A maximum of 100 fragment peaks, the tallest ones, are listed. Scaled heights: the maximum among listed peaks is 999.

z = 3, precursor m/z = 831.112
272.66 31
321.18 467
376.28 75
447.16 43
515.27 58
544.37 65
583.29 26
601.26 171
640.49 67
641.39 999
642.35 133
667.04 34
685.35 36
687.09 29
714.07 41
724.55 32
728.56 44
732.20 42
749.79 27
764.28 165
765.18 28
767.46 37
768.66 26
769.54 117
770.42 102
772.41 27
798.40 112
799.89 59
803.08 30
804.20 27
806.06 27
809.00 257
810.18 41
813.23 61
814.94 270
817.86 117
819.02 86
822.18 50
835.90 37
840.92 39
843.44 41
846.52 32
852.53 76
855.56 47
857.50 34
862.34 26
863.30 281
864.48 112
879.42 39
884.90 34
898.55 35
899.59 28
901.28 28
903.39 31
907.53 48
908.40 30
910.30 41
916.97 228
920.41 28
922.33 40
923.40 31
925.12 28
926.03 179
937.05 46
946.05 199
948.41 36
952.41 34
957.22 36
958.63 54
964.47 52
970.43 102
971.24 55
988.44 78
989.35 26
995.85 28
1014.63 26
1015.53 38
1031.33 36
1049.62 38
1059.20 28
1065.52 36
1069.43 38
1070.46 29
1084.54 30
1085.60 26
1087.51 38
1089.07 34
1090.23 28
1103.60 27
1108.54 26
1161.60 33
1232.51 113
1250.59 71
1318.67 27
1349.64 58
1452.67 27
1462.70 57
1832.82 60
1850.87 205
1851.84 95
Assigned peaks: 272.66 y(3)++, 321.18 y(4)++, 376.28 y(1), 515.27 y(8)++, 544.37 y(3), 583.29 b(6)-H2O, 601.26 b(6), 641.39 y(4), 642.35 y(4) isotope, 714.07 y(12)++, 764.28 b(7), 765.18 b(7) isotope, 767.46 b(15)++, 770.42 y(5), 809.00 b(16)-H2O++, 814.94 y(14)++, 817.86 b(16)++, 857.50 y(6), 863.30 b(8), 916.97 b(18)-H2O++, 926.03 b(18)++, 946.05 y(16)++, 958.63 y(7), 964.47 b(9), 1065.52 b(10), 1349.64 b(13), 1462.70 b(14), 1832.82 b(18)-H2O, 1850.87 b(18), 1851.84 b(18) isotope
Peptide candidates:
  SDIDAVYVTTNGIIATSEPPAK[+229.1629] (near certain)
Elemental formula: C107[13C]4H180N25[15N]O38 | Matched intensity: 60% | Protein's organism: Homo sapiens | Neutral mass: 2490.314 Da

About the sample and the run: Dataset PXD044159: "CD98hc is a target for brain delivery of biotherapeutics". organism=Homo sapiens. Proteolysis was carried out with trypsin. The measurements used Orbitrap Fusion as the mass spectrometer and CID for fragmentation. Fragment tolerance: 0.5 m/z.